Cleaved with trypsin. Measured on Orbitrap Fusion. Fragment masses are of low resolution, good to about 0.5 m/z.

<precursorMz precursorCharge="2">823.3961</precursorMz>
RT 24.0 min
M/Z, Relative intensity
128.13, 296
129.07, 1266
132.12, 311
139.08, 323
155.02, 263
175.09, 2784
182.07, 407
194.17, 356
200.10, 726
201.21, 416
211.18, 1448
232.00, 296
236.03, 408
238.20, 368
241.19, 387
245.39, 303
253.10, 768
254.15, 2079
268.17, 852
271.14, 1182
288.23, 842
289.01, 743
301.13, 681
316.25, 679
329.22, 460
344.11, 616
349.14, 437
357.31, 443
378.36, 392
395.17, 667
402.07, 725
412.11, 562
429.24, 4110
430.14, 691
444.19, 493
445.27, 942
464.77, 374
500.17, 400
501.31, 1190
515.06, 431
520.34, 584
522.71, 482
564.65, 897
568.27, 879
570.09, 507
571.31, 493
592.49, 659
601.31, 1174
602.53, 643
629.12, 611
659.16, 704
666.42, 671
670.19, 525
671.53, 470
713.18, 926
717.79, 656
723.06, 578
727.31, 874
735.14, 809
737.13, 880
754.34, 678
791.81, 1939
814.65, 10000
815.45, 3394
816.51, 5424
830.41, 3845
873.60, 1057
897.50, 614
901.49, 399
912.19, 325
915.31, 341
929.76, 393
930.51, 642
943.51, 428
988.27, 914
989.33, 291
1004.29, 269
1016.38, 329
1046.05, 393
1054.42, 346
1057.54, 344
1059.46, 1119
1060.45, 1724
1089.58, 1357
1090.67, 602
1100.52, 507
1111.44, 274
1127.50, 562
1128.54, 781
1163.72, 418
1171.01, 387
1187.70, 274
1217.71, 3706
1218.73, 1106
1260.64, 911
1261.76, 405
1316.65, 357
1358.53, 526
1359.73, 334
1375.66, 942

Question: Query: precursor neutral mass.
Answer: 1644.778 Da, obtained as 2 × (m/z − 1.00728).

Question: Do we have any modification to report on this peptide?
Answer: Yes. To be listed: oxidation on M1.

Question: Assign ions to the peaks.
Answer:
precursor-H2O^2 814.65
y7 816.51
b7 830.41
y1 175.09
y2-NH3 271.14
b6-H2O 713.18
y2 288.23
y8-H2O 897.50
b12 1358.53
b9 1057.54

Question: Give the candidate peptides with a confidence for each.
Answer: M(ox)PDEIEVRAEGDIR
Reliability: fairly high, 95%

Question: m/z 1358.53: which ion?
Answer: mz=1358.53; ion=b12; description=the first 12 residues (MPDEIEVRAEGD), charge 1+

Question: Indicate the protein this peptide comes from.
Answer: Enoyl-CoA hydratase/isomerase (MSMEI_4748, I7G674), residues 4 to 17 (other genes whose proteins hold it: 1).

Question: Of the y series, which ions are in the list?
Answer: y1, y2 and y7.

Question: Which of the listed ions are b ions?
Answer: b7, b9 and b12.